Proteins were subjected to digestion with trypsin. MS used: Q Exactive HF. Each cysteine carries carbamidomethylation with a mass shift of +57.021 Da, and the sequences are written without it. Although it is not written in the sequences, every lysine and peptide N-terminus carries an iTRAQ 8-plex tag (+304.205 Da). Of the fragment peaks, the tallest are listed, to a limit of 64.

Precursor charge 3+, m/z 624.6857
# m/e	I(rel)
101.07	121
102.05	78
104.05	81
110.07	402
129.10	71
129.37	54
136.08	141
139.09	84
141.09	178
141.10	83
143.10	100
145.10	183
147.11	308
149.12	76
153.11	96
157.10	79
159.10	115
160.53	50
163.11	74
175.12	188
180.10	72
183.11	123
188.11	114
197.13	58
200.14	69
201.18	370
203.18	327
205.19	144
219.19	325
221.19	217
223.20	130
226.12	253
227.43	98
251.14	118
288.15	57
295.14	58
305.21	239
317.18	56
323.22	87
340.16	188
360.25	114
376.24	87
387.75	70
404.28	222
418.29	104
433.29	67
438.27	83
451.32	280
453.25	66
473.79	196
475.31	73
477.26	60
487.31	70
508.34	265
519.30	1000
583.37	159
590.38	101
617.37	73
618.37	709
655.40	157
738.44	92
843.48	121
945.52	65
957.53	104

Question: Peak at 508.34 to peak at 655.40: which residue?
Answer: Peak-to-peak difference 147.06; matches phenylalanine (F), residue mass 147.07.

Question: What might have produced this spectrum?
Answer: VDVPQNLM[Oxidation]FGK [0.99]

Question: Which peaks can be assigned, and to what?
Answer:
  451.32 y1
  508.34 y2
  655.40 y3
  404.28 b1
  519.30 b2
  618.37 b3
  843.48 b5
  957.53 b6
  738.44 y4-CH4SO
  590.38 a3
  101.07 imm(Q)
  104.05 imm(M)
  305.21 cleaved tag

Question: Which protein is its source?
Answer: CD166 antigen (A0A8C2N9F5), residues 287 to 297 (not unique: other genes encoding it, 2).

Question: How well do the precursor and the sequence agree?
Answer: Theoretical m/z 624.6885; mass error -4.5 ppm.

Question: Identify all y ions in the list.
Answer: y1, y2 and y3.